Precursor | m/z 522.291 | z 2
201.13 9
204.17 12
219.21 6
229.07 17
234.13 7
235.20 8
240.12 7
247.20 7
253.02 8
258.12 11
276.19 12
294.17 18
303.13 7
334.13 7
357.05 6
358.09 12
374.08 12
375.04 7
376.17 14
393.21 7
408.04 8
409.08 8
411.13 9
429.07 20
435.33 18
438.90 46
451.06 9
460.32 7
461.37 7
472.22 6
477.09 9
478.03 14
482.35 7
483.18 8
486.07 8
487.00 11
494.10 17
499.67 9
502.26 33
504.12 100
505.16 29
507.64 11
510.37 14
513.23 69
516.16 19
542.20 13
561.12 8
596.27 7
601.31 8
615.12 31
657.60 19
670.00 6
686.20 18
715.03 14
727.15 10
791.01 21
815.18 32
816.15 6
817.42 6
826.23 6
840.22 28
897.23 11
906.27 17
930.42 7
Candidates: {"IEDAIKAVGQ": "95%"}
Modified residues: none | Molecular formula: C45H78N12O16 | Bonds covered: 8 of 9 | Peptide ends: one end was not made by the enzyme | Order not fixed by the main ion series: E2-D3
Peak identities: 204.17 y2 +GQ | 303.13 y3 +V | 374.08 y4 +A | 502.26 y5 +K | 615.12 y6 +I | 686.20 y7 +A | 930.42 y9 +ED | 358.09 b3 +IED | 429.07 b4 +A | 542.20 b5 +I | 840.22 b8 +KAV | 897.23 b9 +G | 357.05 y4-NH3 | 411.13 b4-H2O | 513.23 p-H2O++

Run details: Proteins were proteolysed with trypsin. Spectra from Orbitrap Fusion Lumos, fragmentation method CID. The fragment scans are low resolution (about ±0.5 m/z).